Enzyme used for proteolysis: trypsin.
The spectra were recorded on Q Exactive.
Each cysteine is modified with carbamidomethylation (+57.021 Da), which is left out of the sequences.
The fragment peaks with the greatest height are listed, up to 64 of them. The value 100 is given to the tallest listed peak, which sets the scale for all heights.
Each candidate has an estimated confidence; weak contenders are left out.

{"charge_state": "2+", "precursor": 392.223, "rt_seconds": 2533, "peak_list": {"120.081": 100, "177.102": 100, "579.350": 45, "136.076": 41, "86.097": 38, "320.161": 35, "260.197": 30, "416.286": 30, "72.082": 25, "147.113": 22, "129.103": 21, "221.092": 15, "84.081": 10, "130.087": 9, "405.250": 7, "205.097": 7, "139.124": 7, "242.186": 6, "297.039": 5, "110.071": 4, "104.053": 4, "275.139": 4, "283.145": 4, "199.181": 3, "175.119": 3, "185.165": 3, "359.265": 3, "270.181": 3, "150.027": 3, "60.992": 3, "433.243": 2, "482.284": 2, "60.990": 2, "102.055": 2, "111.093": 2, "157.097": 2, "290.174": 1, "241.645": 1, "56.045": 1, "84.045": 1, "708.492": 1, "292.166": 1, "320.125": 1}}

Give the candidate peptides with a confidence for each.
1) GFYGVIK [0.99]

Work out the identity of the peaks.
120.081 = immonium F | 177.102 = a2 | 579.350 = y5 | 136.076 = immonium Y | 86.097 = immonium L/I | 320.161 = int YGV | 260.197 = y2 | 416.286 = y4 | 72.082 = immonium V | 147.113 = y1 | 129.103 = y1-H2O | 221.092 = int YG | 84.081 = immonium K-NH3 | 130.087 = y1-NH3 | 205.097 = b2 | 242.186 = y2-H2O | 359.265 = y3 | 270.181 = int GVI | 433.243 = int YGVI | 157.097 = int GV

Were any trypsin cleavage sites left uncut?
None present.

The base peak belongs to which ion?
m/z 120.081 is immonium F: the immonium ion of phenylalanine.

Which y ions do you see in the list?
y1, y2, y3, y4 and y5.

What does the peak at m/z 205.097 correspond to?
m/z 205.097 is identified as b2, representing the first 2 residues (GF), charge 1+.